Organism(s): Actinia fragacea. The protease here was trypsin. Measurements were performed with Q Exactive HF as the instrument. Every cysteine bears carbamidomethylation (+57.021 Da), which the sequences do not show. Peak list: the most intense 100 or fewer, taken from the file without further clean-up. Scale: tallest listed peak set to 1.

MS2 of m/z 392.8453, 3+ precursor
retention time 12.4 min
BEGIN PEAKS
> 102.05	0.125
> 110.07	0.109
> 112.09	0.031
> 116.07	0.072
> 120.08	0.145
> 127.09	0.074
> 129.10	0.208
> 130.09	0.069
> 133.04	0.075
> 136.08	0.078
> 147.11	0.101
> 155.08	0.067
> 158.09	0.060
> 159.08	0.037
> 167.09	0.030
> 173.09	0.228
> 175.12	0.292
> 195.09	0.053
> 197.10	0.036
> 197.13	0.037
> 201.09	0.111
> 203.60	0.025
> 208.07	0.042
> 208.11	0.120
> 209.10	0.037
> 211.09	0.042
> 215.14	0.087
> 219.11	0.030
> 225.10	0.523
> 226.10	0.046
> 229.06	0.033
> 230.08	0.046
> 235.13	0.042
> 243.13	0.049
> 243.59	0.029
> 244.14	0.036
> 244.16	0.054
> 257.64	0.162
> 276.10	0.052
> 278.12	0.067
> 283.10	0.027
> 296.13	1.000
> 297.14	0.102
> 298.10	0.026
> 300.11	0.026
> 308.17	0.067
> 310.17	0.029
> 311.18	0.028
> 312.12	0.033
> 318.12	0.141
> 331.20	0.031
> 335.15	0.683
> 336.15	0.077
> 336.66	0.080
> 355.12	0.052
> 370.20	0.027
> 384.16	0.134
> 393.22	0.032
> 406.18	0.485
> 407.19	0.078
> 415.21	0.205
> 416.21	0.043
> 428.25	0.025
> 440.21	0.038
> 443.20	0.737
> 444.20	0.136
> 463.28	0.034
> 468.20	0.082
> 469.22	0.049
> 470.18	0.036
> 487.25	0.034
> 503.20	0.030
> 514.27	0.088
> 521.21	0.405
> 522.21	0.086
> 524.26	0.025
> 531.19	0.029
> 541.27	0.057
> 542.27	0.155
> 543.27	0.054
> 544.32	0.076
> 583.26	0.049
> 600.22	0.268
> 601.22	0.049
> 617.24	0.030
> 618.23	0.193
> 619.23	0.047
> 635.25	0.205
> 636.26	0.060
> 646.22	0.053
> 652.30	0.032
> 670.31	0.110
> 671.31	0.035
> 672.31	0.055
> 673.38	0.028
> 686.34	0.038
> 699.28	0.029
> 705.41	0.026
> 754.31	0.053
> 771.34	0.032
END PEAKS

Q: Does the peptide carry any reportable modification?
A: None.

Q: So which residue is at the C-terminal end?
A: Residue: arginine (R).

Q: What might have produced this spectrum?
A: SHAFVNDACR
Reliability: firm
Competing matches: none

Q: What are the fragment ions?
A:
* 110.07 = immonium H
* 112.09 = immonium R-NH3
* 120.08 = immonium F
* 133.04 = immonium C(cam)
* 158.09 = y1-NH3
* 175.12 = y1
* 197.10 = a2
* 203.60 = y3++
* 209.10 = int. HA
* 219.11 = int. AF
* 225.10 = b2
* 226.10 = b2 isotope
* 230.08 = int. ND
* 278.12 = b3-H2O
* 296.13 = b3
* 297.14 = b3 isotope
* 318.12 = y2-NH3
* 335.15 = y2
* 336.15 = y2 isotope
* 406.18 = y3
* 407.19 = y3 isotope
* 415.21 = a4
* 416.21 = a4 isotope
* 443.20 = b4
* 444.20 = b4 isotope
* 468.20 = y8-NH3++
* 503.20 = y4-H2O
* 514.27 = a5
* 521.21 = y4
* 522.21 = y4 isotope
* 524.26 = b5-H2O
* 542.27 = b5
* 543.27 = b5 isotope
* 617.24 = y5-H2O
* 618.23 = y5-NH3
* 619.23 = y5-NH3 isotope
* 635.25 = y5
* 636.26 = y5 isotope
* 754.31 = b7-NH3
* 771.34 = b7

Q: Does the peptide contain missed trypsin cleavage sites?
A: Zero missed sites.

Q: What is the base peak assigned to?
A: m/z 296.13 is assigned as b3, that is, the first 3 residues (SHA), charge 1+.

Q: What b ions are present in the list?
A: b2, b3, b4, b5 and b7.

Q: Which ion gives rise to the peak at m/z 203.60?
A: At m/z 203.60 the ion is y3++, which denotes the last 3 residues (ACR), charge 2+.